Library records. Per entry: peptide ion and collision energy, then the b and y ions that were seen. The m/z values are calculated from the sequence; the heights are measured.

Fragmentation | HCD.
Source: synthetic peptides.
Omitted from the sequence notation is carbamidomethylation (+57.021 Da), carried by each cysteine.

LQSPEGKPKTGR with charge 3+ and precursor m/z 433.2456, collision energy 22
242.150 -> 0.20 "b2"
329.182 -> 0.04 "b3"
372.230 -> 0.02 "y7(2+)"
485.277 -> 0.22 "y9(2+)"
528.793 -> 1.00 "y10(2+)"
558.336 -> 0.03 "y5"
592.823 -> 0.10 "y11(2+)"

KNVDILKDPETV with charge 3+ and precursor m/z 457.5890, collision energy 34
118.086 -> 1.00 "y1"
219.134 -> 0.72 "y2"
243.145 -> 0.14 "b2"
342.214 -> 0.20 "b3"
445.229 -> 0.05 "y4"
457.241 -> 0.55 "b4"
457.763 -> 0.04 "y8(2+)"
463.769 -> 0.28 "b8(2+)"
512.295 -> 0.23 "b9(2+)"
570.325 -> 0.51 "b5"
576.817 -> 0.26 "b10(2+)"
627.340 -> 0.05 "b11(2+)"
683.409 -> 0.31 "b6"
688.351 -> 0.10 "y6"
801.435 -> 0.02 "y7"
811.504 -> 0.03 "b7"
926.531 -> 0.17 "b8"

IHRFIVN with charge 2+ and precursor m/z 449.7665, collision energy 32
133.061 -> 0.96 "y1"
232.129 -> 0.28 "y2"
251.150 -> 0.26 "b2"
277.664 -> 0.61 "b4(2+)"
334.206 -> 0.56 "b5(2+)"
383.740 -> 0.11 "b6(2+)"
393.224 -> 0.55 "y6(2+)"
407.251 -> 0.31 "b3"
554.320 -> 0.96 "b4"
648.383 -> 0.58 "y5"
667.404 -> 1.00 "b5"
766.472 -> 0.26 "b6"
785.442 -> 0.41 "y6"

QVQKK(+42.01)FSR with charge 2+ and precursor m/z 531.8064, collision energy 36
175.119 -> 0.19 "y1"
228.134 -> 0.15 "b2"
262.151 -> 0.19 "y2"
354.214 -> 0.14 "y5(2+)"
356.193 -> 0.01 "b3"
409.219 -> 0.56 "y3"
418.243 -> 0.05 "y6(2+)"
467.777 -> 0.06 "y7(2+)"
484.288 -> 0.02 "b4"
579.325 -> 0.73 "y4"
707.420 -> 0.68 "y5"
835.478 -> 1.00 "y6"
888.494 -> 0.02 "b7"
934.547 -> 0.08 "y7"

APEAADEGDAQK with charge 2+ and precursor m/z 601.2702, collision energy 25
147.113 -> 0.07 "y1"
169.097 -> 0.21 "b2"
275.171 -> 0.03 "y2"
298.140 -> 0.22 "b3"
346.208 -> 0.06 "y3"
369.177 -> 0.12 "b4"
440.214 -> 0.10 "b5"
461.235 -> 0.02 "y4"
517.225 -> 0.03 "y10(2+)"
518.257 -> 0.09 "y5"
555.241 -> 0.08 "b6"
565.752 -> 1.00 "y11(2+)"
647.299 -> 0.13 "y6"
684.284 -> 0.03 "b7"
762.326 -> 0.24 "y7"
833.364 -> 0.27 "y8"
856.332 -> 0.06 "b9"
904.401 -> 0.31 "y9"
927.369 -> 0.02 "b10"
1033.443 -> 0.29 "y10"
1055.428 -> 0.04 "b11"
1130.496 -> 0.01 "y11"

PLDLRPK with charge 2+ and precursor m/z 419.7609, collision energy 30
147.113 -> 0.03 "y1"
211.144 -> 0.14 "b2"
244.166 -> 0.05 "y2"
298.182 -> 0.02 "b5(2+)"
326.171 -> 0.10 "b3"
371.235 -> 0.03 "y6(2+)"
400.267 -> 0.05 "y3"
513.351 -> 0.59 "y4"
595.356 -> 0.03 "b5"
628.378 -> 1.00 "y5"
741.462 -> 0.71 "y6"

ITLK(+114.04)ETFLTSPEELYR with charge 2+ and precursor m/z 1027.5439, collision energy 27
175.119 -> 0.08 "y1"
215.139 -> 0.06 "b2"
338.182 -> 0.07 "y2"
451.266 -> 0.07 "y3"
570.361 -> 0.26 "b4"
580.309 -> 0.08 "y4"
699.404 -> 0.22 "b5"
800.451 -> 0.17 "b6"
806.404 -> 0.56 "y6"
863.936 -> 0.35 "y13(2+)"
893.436 -> 0.75 "y7"
920.478 -> 0.35 "y14(2+)"
947.520 -> 0.27 "b7"
971.002 -> 0.23 "y15(2+)"
994.484 -> 1.00 "y8"
1060.604 -> 0.28 "b8"
1107.568 -> 0.74 "y9"
1161.651 -> 0.15 "b9"
1248.683 -> 0.13 "b10"
1254.636 -> 0.51 "y10"
1355.684 -> 0.72 "y11"
1484.727 -> 0.73 "y12"
1726.865 -> 0.06 "y13"
1839.949 -> 0.03 "y14"

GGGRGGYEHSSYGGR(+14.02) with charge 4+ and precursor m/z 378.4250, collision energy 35
115.050 -> 0.17 "b2"
189.135 -> 0.38 "y1"
193.101 -> 0.02 "b5(2+)"
246.156 -> 0.21 "y2"
303.178 -> 1.00 "y3"
328.173 -> 0.10 "b4"
385.194 -> 0.12 "b5"
389.186 -> 0.06 "y7(2+)"
436.194 -> 0.12 "b9(2+)"
466.241 -> 0.33 "y4"
479.710 -> 0.03 "b10(2+)"
553.273 -> 0.46 "y5"
605.279 -> 0.07 "b7"
640.305 -> 0.71 "y6"
734.322 -> 0.23 "b8"
777.364 -> 0.07 "y7"

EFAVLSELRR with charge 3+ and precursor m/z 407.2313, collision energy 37
175.119 -> 0.57 "y1"
222.656 -> 0.24 "y3(2+)"
277.118 -> 0.03 "b2"
287.177 -> 0.03 "y4(2+)"
330.693 -> 0.37 "y5(2+)"
387.235 -> 1.00 "y6(2+)"
436.769 -> 0.43 "y7(2+)"
444.304 -> 0.06 "y3"
472.288 -> 0.47 "y8(2+)"
545.822 -> 0.01 "y9(2+)"
573.347 -> 0.04 "y4"
660.379 -> 0.21 "y5"
773.463 -> 0.09 "y6"

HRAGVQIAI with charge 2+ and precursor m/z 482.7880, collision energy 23
132.102 -> 0.04 "y1"
203.139 -> 0.13 "y2"
294.167 -> 0.02 "b2"
316.223 -> 0.03 "y3"
325.180 -> 0.29 "b6(2+)"
381.722 -> 0.69 "b7(2+)"
417.241 -> 1.00 "b8(2+)"
521.294 -> 0.03 "b5"
649.353 -> 0.16 "b6"
762.437 -> 0.16 "b7"
833.474 -> 0.08 "b8"